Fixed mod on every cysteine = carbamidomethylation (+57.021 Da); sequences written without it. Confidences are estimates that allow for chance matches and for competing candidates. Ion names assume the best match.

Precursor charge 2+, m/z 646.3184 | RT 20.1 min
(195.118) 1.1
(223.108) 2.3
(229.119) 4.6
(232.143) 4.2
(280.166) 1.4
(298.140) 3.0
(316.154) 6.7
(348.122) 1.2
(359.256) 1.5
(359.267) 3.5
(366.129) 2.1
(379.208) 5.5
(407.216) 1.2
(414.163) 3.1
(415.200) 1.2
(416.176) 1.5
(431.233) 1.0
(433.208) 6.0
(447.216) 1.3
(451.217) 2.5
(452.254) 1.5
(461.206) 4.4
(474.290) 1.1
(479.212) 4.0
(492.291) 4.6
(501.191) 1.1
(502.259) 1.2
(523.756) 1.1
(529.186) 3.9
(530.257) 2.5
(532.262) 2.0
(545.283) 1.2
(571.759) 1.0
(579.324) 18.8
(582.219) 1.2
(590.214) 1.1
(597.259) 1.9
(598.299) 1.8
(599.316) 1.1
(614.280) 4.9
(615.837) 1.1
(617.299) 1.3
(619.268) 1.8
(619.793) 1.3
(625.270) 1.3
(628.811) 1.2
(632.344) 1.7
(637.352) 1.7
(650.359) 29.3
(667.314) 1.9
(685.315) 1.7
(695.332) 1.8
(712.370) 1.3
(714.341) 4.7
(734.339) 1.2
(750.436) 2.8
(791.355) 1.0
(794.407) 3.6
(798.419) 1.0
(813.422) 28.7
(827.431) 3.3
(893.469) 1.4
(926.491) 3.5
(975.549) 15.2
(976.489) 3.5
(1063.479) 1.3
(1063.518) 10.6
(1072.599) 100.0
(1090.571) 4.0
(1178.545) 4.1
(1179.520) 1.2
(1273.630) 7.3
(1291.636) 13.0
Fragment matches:
y2	232.143
y3	379.208
y4	492.291
y5	579.324
y6	650.359
y7	813.422
y7++	407.216
y8	976.489
y9	1063.518
y9++	532.262
y10	1178.545
b2	229.119
b3	316.154
b4	479.212
y6-H2O	632.344
y9-NH3++	523.756
b3-H2O	298.140
b4-H2O	461.206
a4	451.217
precursor	1291.636
int DSY	366.129
int SYY	414.163
Peptide call: LDSYYASLFGR - confident, 99%
Elemental formula: C60H86N14O18 | Theoretical neutral mass: 1290.6245 Da | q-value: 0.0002 | Measured neutral mass: 1290.622 Da

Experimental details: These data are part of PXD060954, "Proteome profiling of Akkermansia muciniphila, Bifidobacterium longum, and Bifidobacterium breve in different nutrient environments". Sample from Akkermansia muciniphila ATCC BAA-835. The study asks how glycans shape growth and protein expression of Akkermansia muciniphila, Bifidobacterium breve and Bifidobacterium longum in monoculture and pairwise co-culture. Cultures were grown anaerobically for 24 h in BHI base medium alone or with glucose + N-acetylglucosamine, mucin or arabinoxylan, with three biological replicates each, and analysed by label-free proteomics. Cell pellets lysed in 8 M urea, reduced, FASP alkylation and trypsin digestion, C18 ZipTip desalting; nanoElute C18 (25 cm Aurora) separation on a timsTOF Pro in positive DDA-PASEF mode; spectral counting (NSAF) quantification. Conditions of this sample: strain: ATCC BAA-835; treatment: monoculture; medium: BHI base medium; material: cell pellet; time: 24 h. The protease here was trypsin. Data were collected on timsTOF Pro.